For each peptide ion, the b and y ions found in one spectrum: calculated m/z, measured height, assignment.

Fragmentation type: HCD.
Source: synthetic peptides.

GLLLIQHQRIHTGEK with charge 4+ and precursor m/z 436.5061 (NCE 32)
147.113 23 y1
171.113 23 b2
276.155 3 y2
284.197 4 b3
333.177 10 y3
420.738 6 y7 2+
434.225 19 y4
449.581 18 y11 3+
484.767 11 y8 2+
487.276 23 y12 3+
524.970 8 y13 3+
553.297 60 y9 2+
571.283 12 y5
617.326 62 y10 2+
673.868 100 y11 2+
684.367 3 y6
730.410 34 y12 2+
968.527 4 y8
1105.586 4 y9

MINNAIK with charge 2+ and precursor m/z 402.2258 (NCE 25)
147.113 9 y1
245.132 14 b2
260.197 5 y2
331.234 3 y3
336.706 2 y6 2+
359.175 1 b3
445.277 5 y4
544.255 4 b5
559.320 100 y5
672.404 59 y6

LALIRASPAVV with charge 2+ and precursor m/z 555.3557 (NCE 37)
118.086 16 y1
185.128 13 b2
217.155 15 y2
298.213 4 b3
363.237 5 b7 2+
385.245 3 y4
411.763 4 b8 2+
447.282 2 b9 2+
567.398 5 b5
638.435 3 b6
699.415 3 y7
725.467 19 b7
812.499 5 y8
822.520 2 b8
893.557 100 b9
925.583 10 y9
992.625 13 b10
996.620 4 y10

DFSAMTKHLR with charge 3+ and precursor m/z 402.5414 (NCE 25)
175.119 3 y1
213.135 2 y3 2+
263.103 7 b2
288.203 3 y2
327.706 4 y5 2+
393.226 13 y6 2+
425.262 11 y3
428.745 16 y7 2+
472.261 100 y8 2+
545.795 4 y9 2+
553.357 5 y4
654.405 8 y5
785.445 4 y6

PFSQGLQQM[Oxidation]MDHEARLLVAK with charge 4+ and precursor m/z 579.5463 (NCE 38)
147.113 100 y1
159.113 4 y3 2+
218.150 63 y2
245.128 51 b2
317.218 26 y3
332.160 29 b3
385.766 11 y7 2+
430.302 4 y4
460.219 15 b4
517.241 58 b5
518.817 44 y9 2+
543.386 3 y5
576.330 12 y10 2+
630.325 32 b6
641.850 22 y11 2+
715.368 13 y12 2+
758.383 11 b7
770.525 30 y7
779.397 5 y13 2+
899.567 23 y8
1036.626 31 y9
1151.653 11 y10
1282.694 6 y11

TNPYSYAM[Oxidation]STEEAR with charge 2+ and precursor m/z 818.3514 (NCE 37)
175.119 35 y1
216.098 100 b2
246.156 56 y2
313.151 11 b3
375.199 24 y3
476.214 2 b4
504.241 15 y4
563.246 2 b5
605.289 22 y5
692.321 67 y6
710.806 7 y12 2+
839.356 24 y7
910.393 43 y8
1073.457 26 y9
1160.489 59 y10
1323.552 17 y11
1420.605 7 y12